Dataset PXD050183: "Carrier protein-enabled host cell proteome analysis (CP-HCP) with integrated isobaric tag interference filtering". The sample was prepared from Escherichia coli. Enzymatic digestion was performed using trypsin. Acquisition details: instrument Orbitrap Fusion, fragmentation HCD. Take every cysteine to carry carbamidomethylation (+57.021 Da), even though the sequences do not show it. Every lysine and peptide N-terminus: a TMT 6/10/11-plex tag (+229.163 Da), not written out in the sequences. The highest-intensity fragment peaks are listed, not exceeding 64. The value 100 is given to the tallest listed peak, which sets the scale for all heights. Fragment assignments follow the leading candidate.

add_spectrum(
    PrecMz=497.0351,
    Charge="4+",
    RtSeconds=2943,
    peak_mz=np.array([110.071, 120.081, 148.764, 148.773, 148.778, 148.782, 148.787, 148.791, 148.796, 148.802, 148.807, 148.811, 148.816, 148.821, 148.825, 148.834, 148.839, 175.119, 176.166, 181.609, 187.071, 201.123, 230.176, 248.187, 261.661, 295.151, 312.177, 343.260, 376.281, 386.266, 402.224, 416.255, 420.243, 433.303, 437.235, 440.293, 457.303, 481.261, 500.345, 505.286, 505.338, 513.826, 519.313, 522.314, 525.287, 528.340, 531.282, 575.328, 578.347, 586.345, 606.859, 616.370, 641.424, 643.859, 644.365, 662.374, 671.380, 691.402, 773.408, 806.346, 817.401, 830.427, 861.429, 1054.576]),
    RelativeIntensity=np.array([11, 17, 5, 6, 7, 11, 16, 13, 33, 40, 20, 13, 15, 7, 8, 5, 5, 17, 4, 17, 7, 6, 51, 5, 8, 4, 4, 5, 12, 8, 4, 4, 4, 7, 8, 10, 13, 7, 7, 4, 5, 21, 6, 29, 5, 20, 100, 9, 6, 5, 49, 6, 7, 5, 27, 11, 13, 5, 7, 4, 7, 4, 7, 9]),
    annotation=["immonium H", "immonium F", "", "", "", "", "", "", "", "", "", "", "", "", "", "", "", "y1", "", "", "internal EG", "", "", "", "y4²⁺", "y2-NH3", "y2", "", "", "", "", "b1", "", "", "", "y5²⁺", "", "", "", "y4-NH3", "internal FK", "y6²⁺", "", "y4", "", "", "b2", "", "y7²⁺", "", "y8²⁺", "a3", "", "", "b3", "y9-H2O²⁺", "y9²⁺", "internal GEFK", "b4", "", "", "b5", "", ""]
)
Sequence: WDLEGEFKPLHR [0.99]
Chemical formula: C87[13C]8H143N21[15N]2O23; Calculated mass: 1984.0936 Da; Mass error: +8.9 ppm; Bonds covered: 10 of 11; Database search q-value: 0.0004; Source protein: Ubiquinone biosynthesis O-methyltransferase (ubiG, Q8XE29); Organism: Escherichia coli; Neutral mass: 1984.111 Da; Cleavage: one end was not made by the enzyme